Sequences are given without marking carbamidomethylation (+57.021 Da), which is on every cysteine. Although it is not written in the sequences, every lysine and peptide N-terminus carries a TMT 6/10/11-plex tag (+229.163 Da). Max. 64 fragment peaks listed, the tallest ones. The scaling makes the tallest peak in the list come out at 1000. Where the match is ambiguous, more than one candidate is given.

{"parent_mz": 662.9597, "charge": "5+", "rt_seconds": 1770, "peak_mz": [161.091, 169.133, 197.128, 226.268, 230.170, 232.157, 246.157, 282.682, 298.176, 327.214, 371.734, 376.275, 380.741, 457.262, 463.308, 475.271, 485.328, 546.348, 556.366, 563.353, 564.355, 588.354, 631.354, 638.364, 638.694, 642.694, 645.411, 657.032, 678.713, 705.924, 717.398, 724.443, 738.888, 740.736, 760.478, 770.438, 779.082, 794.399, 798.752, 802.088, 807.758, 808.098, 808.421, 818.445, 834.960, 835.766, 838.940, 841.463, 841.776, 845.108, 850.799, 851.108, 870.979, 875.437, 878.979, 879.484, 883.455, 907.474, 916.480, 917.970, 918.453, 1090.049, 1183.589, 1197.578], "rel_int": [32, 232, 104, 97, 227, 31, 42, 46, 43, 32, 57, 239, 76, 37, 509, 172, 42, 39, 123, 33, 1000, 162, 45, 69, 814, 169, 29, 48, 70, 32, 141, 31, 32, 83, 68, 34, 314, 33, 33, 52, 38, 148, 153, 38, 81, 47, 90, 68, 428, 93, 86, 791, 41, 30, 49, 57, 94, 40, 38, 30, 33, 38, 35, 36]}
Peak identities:
ion	m/z
y1	376.28
y2	463.31
y2++	232.16
y3	564.36
y3++	282.68
y5	760.48
y5++	380.74
b3	475.27
b4	588.35
b5	717.40
b6	818.45
b11++	838.94
b12+++	678.71
b14+++	740.74
b15+++	779.08
b17+++	851.11
b18+++	883.46
b19+++	916.48
y3-H2O	546.35
y4-H2O	645.41
y5-H2O++	371.73
b3-H2O	457.26
PV-CO internal	169.13
PV internal	197.13
PVT internal	298.18
whole tag	230.17
Ranked matches:
1) GSTIETEQKEDKGEDSEPVTSK | 0.99
Mods: only the fixed ones
Intensity explained: 59%
Bonds covered: 13 of 21
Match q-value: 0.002
Order taken from the database: G1-T3, E7-D11, G13-E14, S16-E17

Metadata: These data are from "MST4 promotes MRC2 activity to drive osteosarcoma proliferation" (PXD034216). organism=Homo sapiens. Sample details: strain: SaOS-2; material: osteosarcoma cells; tmt mix: MST4 overexpression and empty vector control, three replicates each. Protease: trypsin. Spectra were acquired by HCD fragmentation; the instrument was Orbitrap Fusion.